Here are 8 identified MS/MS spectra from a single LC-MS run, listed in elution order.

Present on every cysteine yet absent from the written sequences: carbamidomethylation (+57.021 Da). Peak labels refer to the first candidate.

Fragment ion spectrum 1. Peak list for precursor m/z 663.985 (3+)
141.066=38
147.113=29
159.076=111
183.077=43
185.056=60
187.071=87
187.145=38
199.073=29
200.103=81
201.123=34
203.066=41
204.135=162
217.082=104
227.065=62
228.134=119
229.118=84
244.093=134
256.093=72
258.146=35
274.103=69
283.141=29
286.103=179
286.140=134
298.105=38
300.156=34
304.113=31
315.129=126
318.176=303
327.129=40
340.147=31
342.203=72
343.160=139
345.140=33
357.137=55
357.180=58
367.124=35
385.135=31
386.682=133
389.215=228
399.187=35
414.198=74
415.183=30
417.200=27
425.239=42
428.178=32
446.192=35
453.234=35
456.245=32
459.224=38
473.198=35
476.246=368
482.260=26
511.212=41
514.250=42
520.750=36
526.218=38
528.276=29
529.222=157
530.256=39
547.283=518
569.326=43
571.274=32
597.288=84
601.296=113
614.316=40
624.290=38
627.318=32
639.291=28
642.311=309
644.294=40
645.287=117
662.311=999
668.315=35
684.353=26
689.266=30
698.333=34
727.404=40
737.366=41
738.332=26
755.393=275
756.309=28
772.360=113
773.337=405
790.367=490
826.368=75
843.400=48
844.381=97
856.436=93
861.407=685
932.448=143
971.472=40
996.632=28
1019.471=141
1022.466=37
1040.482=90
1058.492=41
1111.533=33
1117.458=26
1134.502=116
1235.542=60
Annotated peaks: 147.113 [y(1)], 204.135 [y(2)], 318.176 [y(3)], 389.215 [y(4)], 476.246 [y(5)], 547.283 [y(6)], 662.311 [y(7)], 790.367 [y(8)], 861.407 [y(9)], 932.448 [y(10)], 1019.471 [y(11)], 1134.502 [y(12)], 1235.542 [y(13)], 187.071 [b(2)], 286.140 [b(3)], 414.198 [b(4)], 529.222 [b(5)], 642.311 [b(6)], 755.393 [b(7)], 856.436 [b(8)], 971.472 [b(9)], 1058.492 [b(10)], 459.224 [y(5)-NH3], 530.256 [y(6)-NH3], 644.294 [y(7)-H2O], 645.287 [y(7)-NH3], 772.360 [y(8)-H2O], 773.337 [y(8)-NH3], 386.682 [y(8)-H2O^2], 843.400 [y(9)-H2O], 844.381 [y(9)-NH3], 511.212 [b(5)-H2O], 624.290 [b(6)-H2O], 1040.482 [b(10)-H2O], 1111.533 [b(11)-H2O], 159.076 [a(2)], 258.146 [a(3)], 614.316 [a(6)], 185.056 [internal-DS-H2O], 199.073 [internal-TD-H2O], 200.103 [internal-AQ], 201.123 [internal-DL-CO], 203.066 [internal-DS], 217.082 [internal-TD], 228.134 [internal-VQ], 229.118 [internal-DL], 244.093 [internal-QD], 256.093 [internal-DSA-H2O], 274.103 [internal-DSA], 286.103 [internal-TDS-H2O], 304.113 [internal-TDS], 315.129 [internal-AQD], 342.203 [internal-DLL], 343.160 [internal-DVQ], 345.140 [internal-DSAA], 357.180 [internal-QDL], 417.200 [internal-LTDS], 456.245 [internal-VQDL]
Matches:
1. ADVQDLLTDSAAQDASANGK: near certain
Calculated monoisotopic mass: 1988.9287 Da
Intensity explained: 84%
Bonds covered: 18 of 19

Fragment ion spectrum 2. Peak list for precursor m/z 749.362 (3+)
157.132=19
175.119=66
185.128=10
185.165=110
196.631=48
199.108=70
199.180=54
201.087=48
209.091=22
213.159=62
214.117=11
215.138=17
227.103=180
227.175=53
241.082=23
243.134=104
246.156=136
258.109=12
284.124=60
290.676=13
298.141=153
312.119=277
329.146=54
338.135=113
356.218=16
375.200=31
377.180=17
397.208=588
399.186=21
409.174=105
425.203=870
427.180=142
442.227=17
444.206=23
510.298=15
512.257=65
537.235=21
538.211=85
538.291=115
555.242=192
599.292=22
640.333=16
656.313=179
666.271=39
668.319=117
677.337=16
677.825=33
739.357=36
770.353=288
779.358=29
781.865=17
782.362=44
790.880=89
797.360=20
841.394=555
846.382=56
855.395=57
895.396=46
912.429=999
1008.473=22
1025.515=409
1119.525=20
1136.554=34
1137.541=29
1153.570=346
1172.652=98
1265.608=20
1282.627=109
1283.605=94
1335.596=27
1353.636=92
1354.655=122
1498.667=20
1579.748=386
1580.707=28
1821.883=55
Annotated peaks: 175.119 [y(1)], 246.156 [y(2)], 375.200 [y(3)], 512.257 [y(4)], 599.292 [y(5)], 656.313 [y(6)], 770.353 [y(7)], 841.394 [y(8)], 912.429 [y(9)], 1025.515 [y(10)], 1153.570 [y(11)], 1282.627 [y(12)], 1353.636 [y(13)], 677.337 [y(13)^2], 1579.748 [y(15)], 1821.883 [y(17)], 241.082 [b(2)], 312.119 [b(3)], 425.203 [b(4)], 538.291 [b(5)], 895.396 [y(9)-NH3], 1136.554 [y(11)-NH3], 668.319 [y(13)-H2O^2], 781.865 [y(15)-NH3^2], 846.382 [y(16)-NH3^2], 284.124 [a(3)], 397.208 [a(4)], 157.132 [internal-AL-CO], 185.128 [internal-AL], 199.108 [internal-EP-CO], 199.180 [internal-LL-CO], 201.087 [internal-EA], 209.091 [internal-EP-H2O], 215.138 [internal-LE-CO], 227.103 [internal-EP], 227.175 [internal-LL], 243.134 [internal-LE], 258.109 [internal-EQ], 298.141 [internal-PEA], 329.146 [internal-AEQ], 356.218 [internal-LLE], 427.180 [internal-EPEA], 442.227 [internal-AEQI], 555.242 [internal-PEAEQ]
Matches:
1. [Gln->pyro-Glu]-QEALLEPEAEQIAANGSHEAR: near certain
Calculated monoisotopic mass: 2245.0611 Da
Intensity explained: 83%
Bonds covered: 18 of 20

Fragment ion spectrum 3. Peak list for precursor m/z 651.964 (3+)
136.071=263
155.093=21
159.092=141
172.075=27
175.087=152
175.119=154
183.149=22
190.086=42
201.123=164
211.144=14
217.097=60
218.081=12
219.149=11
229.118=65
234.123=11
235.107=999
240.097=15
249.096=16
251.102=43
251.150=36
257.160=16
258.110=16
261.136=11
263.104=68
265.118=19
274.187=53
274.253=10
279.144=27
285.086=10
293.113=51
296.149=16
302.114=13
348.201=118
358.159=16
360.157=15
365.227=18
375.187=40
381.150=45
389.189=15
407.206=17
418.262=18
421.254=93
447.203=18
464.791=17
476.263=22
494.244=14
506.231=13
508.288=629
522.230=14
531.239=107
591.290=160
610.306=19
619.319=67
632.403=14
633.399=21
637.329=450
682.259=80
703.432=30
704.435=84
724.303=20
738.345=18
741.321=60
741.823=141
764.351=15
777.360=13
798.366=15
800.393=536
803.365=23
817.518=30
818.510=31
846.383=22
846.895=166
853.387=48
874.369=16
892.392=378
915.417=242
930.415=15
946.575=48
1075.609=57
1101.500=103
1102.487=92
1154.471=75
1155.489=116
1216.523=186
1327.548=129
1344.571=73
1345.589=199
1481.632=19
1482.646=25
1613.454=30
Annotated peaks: 175.119 [y(1)], 274.187 [y(2)], 421.254 [y(3)], 508.288 [y(4)], 637.329 [y(5)], 800.393 [y(6)], 915.417 [y(7)], 1101.500 [y(8)], 1216.523 [y(9)], 1344.571 [y(10)], 1481.632 [y(11)], 741.321 [y(11)^2], 846.383 [y(13)^2], 263.104 [b(2)], 360.157 [b(3)], 610.306 [b(5)], 738.345 [b(6)], 853.387 [b(7)], 1154.471 [b(9)], 257.160 [y(2)-NH3], 619.319 [y(5)-H2O], 1327.548 [y(10)-NH3], 235.107 [a(2)], 183.149 [internal-PL-CO], 211.144 [internal-PL], 251.150 [internal-LH], 265.118 [internal-YE-CO], 293.113 [internal-YE], 302.114 [internal-DW], 348.201 [internal-PLH], 381.150 [internal-HQD], 476.263 [internal-PLHQ], 591.290 [internal-PLHQD], 777.360 [internal-PLHQDW], 159.092 [W immonium], 1482.646 [y(11) iso1]
Matches:
1. DFPLHQDWDYESFVR: near certain
Calculated monoisotopic mass: 1952.8693 Da
Intensity explained: 62%
Bonds covered: 13 of 14

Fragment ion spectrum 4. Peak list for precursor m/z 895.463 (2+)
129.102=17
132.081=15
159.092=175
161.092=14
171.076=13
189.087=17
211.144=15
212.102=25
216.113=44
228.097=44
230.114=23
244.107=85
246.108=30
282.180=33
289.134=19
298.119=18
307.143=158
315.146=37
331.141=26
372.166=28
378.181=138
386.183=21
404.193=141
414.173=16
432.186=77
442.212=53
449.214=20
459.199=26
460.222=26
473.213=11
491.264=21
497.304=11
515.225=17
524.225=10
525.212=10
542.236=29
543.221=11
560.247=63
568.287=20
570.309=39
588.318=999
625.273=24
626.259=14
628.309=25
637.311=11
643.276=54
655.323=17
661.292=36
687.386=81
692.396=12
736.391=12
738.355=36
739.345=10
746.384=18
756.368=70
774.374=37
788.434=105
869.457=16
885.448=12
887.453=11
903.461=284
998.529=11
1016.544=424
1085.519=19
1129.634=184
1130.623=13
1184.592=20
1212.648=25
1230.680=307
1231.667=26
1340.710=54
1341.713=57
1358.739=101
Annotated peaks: 307.143 [y(2)], 378.181 [y(3)], 491.264 [y(4)], 588.318 [y(5)], 687.386 [y(6)], 788.434 [y(7)], 903.461 [y(8)], 1016.544 [y(9)], 1129.634 [y(10)], 1230.680 [y(11)], 1358.739 [y(12)], 189.087 [b(2)], 246.108 [b(3)], 432.186 [b(4)], 560.247 [b(5)], 661.292 [b(6)], 774.374 [b(7)], 129.102 [y(1)-H2O], 289.134 [y(2)-H2O], 885.448 [y(8)-H2O], 998.529 [y(9)-H2O], 1341.713 [y(12)-NH3], 171.076 [b(2)-H2O], 228.097 [b(3)-H2O], 414.173 [b(4)-H2O], 542.236 [b(5)-H2O], 543.221 [b(5)-NH3], 756.368 [b(7)-H2O], 869.457 [b(8)-H2O], 1085.519 [b(10)-H2O], 1184.592 [b(11)-H2O], 161.092 [a(2)], 404.193 [a(4)], 746.384 [a(7)], 211.144 [internal-PL], 212.102 [internal-QT-H2O], 216.113 [internal-GW-CO], 230.114 [internal-QT], 244.107 [internal-GW], 282.180 [internal-PLA], 315.146 [internal-WQ], 331.141 [internal-SGW], 372.166 [internal-GWQ], 442.212 [internal-PLAC], 459.199 [internal-SGWQ], 473.213 [internal-GWQT], 159.092 [W immonium]
Matches:
1. TSGWQTLLDTVPLACK: near certain
Calculated monoisotopic mass: 1788.9080 Da
Intensity explained: 88%
Bonds covered: 13 of 15

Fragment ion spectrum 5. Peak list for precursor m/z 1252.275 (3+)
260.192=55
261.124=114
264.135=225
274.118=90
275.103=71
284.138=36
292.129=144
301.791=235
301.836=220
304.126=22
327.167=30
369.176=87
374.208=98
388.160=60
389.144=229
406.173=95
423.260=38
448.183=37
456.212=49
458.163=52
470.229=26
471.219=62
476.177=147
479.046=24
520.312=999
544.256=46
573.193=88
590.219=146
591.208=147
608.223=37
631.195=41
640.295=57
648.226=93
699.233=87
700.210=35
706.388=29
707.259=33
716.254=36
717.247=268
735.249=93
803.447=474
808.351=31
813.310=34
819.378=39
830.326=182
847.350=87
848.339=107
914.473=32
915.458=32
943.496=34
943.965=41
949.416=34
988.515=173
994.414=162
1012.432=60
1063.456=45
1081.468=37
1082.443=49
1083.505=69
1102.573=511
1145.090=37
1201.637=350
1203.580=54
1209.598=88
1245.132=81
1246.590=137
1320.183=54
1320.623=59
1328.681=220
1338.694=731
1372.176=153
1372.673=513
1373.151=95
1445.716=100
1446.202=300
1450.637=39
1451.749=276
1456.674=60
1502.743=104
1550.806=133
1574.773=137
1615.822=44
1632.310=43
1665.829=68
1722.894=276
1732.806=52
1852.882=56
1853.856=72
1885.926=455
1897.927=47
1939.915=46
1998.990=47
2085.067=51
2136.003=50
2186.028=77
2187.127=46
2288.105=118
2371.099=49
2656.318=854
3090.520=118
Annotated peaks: 260.192 [y(2)], 423.260 [y(3)], 520.312 [y(4)], 706.388 [y(5)], 803.447 [y(6)], 988.515 [y(8)], 1102.573 [y(9)], 1201.637 [y(10)], 1338.694 [y(11)], 1722.894 [y(15)], 1885.926 [y(16)], 943.496 [y(16)^2], 2187.127 [y(19)], 2656.318 [y(24)], 1328.681 [y(24)^2], 1372.176 [y(25)^2], 1445.716 [y(26)^2], 3090.520 [y(28)], 292.129 [b(2)], 406.173 [b(3)], 608.223 [b(5)], 1012.432 [b(9)], 914.473 [y(7)-NH3], 1320.183 [y(24)-NH3^2], 274.118 [b(2)-H2O], 275.103 [b(2)-NH3], 388.160 [b(3)-H2O], 389.144 [b(3)-NH3], 476.177 [b(4)-NH3], 590.219 [b(5)-H2O], 591.208 [b(5)-NH3], 648.226 [b(6)-NH3], 735.249 [b(7)-NH3], 847.350 [b(8)-H2O], 848.339 [b(8)-NH3], 994.414 [b(9)-H2O], 1081.468 [b(10)-H2O], 1082.443 [b(10)-NH3], 1450.637 [b(14)-NH3], 264.135 [a(2)], 1246.590 [prec-NH3^3], 261.124 [internal-PY], 284.138 [internal-PW], 327.167 [internal-SPAA], 369.176 [internal-PAAE], 374.208 [internal-PYL], 544.256 [internal-PWPY]
Matches:
1. QYNSDGSLFSPAAETTSLYGDVIHVNGQPWPYLK: near certain
Calculated monoisotopic mass: 3753.7951 Da
Intensity explained: 64%
Bonds covered: 19 of 33

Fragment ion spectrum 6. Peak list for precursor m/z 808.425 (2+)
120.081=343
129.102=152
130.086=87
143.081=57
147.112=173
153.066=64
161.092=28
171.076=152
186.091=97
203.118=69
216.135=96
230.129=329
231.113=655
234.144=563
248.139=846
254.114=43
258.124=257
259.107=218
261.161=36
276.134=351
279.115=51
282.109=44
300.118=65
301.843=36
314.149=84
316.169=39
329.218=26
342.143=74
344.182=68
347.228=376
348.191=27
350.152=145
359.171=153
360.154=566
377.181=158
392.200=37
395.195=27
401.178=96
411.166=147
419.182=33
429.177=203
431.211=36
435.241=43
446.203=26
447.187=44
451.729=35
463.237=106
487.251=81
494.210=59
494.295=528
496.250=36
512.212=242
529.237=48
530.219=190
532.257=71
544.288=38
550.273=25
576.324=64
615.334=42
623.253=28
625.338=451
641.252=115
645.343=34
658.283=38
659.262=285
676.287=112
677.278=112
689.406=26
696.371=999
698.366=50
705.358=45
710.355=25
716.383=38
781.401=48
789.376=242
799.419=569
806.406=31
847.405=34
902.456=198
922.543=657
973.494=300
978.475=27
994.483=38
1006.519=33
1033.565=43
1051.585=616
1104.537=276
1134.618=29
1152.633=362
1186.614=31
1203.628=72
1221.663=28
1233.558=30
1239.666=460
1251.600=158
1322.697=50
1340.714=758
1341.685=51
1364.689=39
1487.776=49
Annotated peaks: 147.112 [y(1)], 234.144 [y(2)], 347.228 [y(3)], 494.295 [y(4)], 625.338 [y(5)], 696.371 [y(6)], 922.543 [y(8)], 1051.585 [y(9)], 1152.633 [y(10)], 1239.666 [y(11)], 1340.714 [y(12)], 1487.776 [y(13)], 276.134 [b(2)], 377.181 [b(3)], 129.102 [y(1)-H2O], 130.086 [y(1)-NH3], 216.135 [y(2)-H2O], 329.218 [y(3)-H2O], 1033.565 [y(9)-H2O], 1134.618 [y(10)-H2O], 1221.663 [y(11)-H2O], 1322.697 [y(12)-H2O], 258.124 [b(2)-H2O], 259.107 [b(2)-NH3], 359.171 [b(3)-H2O], 360.154 [b(3)-NH3], 446.203 [b(4)-H2O], 447.187 [b(4)-NH3], 676.287 [b(6)-H2O], 677.278 [b(6)-NH3], 789.376 [b(7)-H2O], 902.456 [b(8)-H2O], 973.494 [b(9)-H2O], 1104.537 [b(10)-H2O], 1251.600 [b(11)-H2O], 1364.689 [b(12)-H2O], 248.139 [a(2)], 799.419 [prec-H2O^2], 261.161 [internal-FL], 279.115 [internal-MF], 316.169 [internal-IAM], 344.182 [internal-TEL], 348.191 [internal-FLS], 350.152 [internal-AMF], 392.200 [internal-MFL], 431.211 [internal-STEL], 463.237 [internal-IAMF], 120.081 [F immonium]
Matches:
1. QFTSTELIAMFLSK: near certain
Calculated monoisotopic mass: 1614.8327 Da
Intensity explained: 73%
Bonds covered: 12 of 13

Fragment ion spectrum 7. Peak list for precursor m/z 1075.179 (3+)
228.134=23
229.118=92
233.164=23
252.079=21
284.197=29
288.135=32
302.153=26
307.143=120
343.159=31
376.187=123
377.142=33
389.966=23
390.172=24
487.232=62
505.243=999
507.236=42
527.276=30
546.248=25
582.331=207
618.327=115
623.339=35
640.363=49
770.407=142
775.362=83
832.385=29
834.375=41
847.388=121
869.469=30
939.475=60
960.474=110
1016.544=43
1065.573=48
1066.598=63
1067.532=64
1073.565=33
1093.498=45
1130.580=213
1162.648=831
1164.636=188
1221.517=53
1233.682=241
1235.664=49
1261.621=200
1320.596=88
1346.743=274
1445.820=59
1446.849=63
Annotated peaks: 307.143 [y(2)], 505.243 [y(4)], 618.327 [y(5)], 847.388 [y(7)], 960.474 [y(8)], 1073.565 [y(9)], 1130.580 [y(10)], 1261.621 [y(11)], 229.118 [b(2)], 376.187 [b(3)], 775.362 [b(7)], 1320.596 [b(12)], 487.232 [y(4)-H2O], 228.134 [internal-IN], 284.197 [internal-GLI], 288.135 [internal-WT], 302.153 [internal-MGL], 343.159 [internal-IND]
Matches:
1. EVFINGDPEYGVWTAGQVMGLINDIPTCK: very likely
Calculated monoisotopic mass: 3222.5366 Da
Intensity explained: 47%
Bonds covered: 12 of 28

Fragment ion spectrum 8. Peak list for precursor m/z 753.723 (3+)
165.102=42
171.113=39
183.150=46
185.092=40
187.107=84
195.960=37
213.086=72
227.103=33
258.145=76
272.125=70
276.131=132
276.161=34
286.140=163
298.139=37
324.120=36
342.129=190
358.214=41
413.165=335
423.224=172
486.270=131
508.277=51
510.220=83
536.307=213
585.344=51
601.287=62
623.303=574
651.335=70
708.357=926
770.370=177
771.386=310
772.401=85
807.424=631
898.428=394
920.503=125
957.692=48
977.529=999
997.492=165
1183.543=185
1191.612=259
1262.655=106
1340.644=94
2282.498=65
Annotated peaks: 423.224 [y(3)], 536.307 [y(4)], 651.335 [y(5)], 708.357 [y(6)], 807.424 [y(7)], 920.503 [y(8)], 977.529 [y(9)], 1191.612 [y(11)], 1262.655 [y(12)], 213.086 [b(2)], 342.129 [b(3)], 413.165 [b(4)], 510.220 [b(5)], 623.303 [b(6)], 770.370 [b(7)], 898.428 [b(8)], 997.492 [b(9)], 1183.543 [b(11)], 258.145 [y(2)-H2O], 324.120 [b(3)-H2O], 185.092 [a(2)], 171.113 [internal-VA], 227.103 [internal-PE], 272.125 [internal-DVG], 286.140 [internal-VAD], 298.139 [internal-PEA], 358.214 [internal-PIF], 486.270 [internal-PIFQ], 508.277 [internal-PEAPI]
Matches:
1. DPEAPIFQVADVGLVGDLFEK: near certain
Calculated monoisotopic mass: 2258.1471 Da
Intensity explained: 85%
Bonds covered: 17 of 20

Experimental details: Organism: Sordaria macrospora. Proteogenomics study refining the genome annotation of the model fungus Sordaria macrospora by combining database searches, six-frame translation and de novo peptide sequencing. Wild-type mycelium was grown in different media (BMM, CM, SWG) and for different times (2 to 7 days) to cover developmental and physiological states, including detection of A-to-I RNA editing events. Recorded for this sample: strain: R19027 (wild type); genotype: wild type; genome: PRJNA391581; material: mycelium; time: 7 days; medium: BMM liquid medium; method: trypsin digestion, pH 8. The sample was digested using trypsin.